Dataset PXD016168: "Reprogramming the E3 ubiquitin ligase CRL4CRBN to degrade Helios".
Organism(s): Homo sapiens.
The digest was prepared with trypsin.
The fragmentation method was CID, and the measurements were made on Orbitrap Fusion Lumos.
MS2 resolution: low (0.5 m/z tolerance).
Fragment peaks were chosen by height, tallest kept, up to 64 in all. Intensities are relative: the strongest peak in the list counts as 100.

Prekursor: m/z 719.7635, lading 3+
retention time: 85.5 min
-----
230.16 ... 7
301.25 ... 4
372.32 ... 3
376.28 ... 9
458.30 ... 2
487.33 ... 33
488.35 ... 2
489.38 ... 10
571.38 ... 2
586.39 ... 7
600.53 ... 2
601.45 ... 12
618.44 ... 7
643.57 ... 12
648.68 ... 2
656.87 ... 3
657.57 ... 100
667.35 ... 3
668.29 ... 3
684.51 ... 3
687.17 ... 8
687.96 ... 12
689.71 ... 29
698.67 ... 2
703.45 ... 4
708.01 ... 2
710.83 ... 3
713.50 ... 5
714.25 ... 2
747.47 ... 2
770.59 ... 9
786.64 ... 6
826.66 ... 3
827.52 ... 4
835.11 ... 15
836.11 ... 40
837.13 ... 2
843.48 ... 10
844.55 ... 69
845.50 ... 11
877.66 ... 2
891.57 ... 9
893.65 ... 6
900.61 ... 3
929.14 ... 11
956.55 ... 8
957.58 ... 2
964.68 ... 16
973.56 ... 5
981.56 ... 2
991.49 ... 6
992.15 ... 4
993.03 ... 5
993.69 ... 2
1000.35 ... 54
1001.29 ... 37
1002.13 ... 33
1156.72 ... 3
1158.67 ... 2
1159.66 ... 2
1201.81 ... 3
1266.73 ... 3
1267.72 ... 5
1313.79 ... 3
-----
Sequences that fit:
* [+229.1629]-AADVEQLK[+229.1629]PEEIK[+229.1629] [99%]
Modified residues: a TMT 6/10/11-plex tag on the N-terminus, a TMT 6/10/11-plex tag on K8 and a TMT 6/10/11-plex tag on K13; Chemical formula: C88[13C]12H168N19[15N]3O29; Calculated monoisotopic mass: 2156.2661 Da; Precursor mass error: +1.2 ppm; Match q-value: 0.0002; Species: Homo sapiens; Stretches of unproven order: E5-Q6
What each peak is:
-----
230.16 ... 7 ?
301.25 ... 4 b1
372.32 ... 3 b2
376.28 ... 9 y1
458.30 ... 2 ?
487.33 ... 33 b3
488.35 ... 2 b3 isotope
489.38 ... 10 y2
571.38 ... 2 ?
586.39 ... 7 b4
600.53 ... 2 ?
601.45 ... 12 y6²⁺ or y3-NH3
618.44 ... 7 y3
643.57 ... 12 ?
648.68 ... 2 ?
656.87 ... 3 ?
657.57 ... 100 b8²⁺
667.35 ... 3 ?
668.29 ... 3 ?
684.51 ... 3 ?
687.17 ... 8 ?
687.96 ... 12 ?
689.71 ... 29 ?
698.67 ... 2 ?
703.45 ... 4 ?
708.01 ... 2 ?
710.83 ... 3 ?
713.50 ... 5 ?
714.25 ... 2 ?
747.47 ... 2 y4
770.59 ... 9 b10²⁺
786.64 ... 6 y9²⁺
826.66 ... 3 ?
827.52 ... 4 ?
835.11 ... 15 b11²⁺
836.11 ... 40 y10²⁺
837.13 ... 2 ?
843.48 ... 10 b6
844.55 ... 69 y5
845.50 ... 11 y5 isotope
877.66 ... 2 ?
891.57 ... 9 b12²⁺
893.65 ... 6 y11²⁺
900.61 ... 3 ?
929.14 ... 11 y12²⁺
956.55 ... 8 b7
957.58 ... 2 b7 isotope
964.68 ... 16 ?
973.56 ... 5 ?
981.56 ... 2 ?
991.49 ... 6 ?
992.15 ... 4 ?
993.03 ... 5 ?
993.69 ... 2 ?
1000.35 ... 54 ?
1001.29 ... 37 ?
1002.13 ... 33 ?
1156.72 ... 3 ?
1158.67 ... 2 ?
1159.66 ... 2 ?
1201.81 ... 3 y6
1266.73 ... 3 ?
1267.72 ... 5 ?
1313.79 ... 3 b8
-----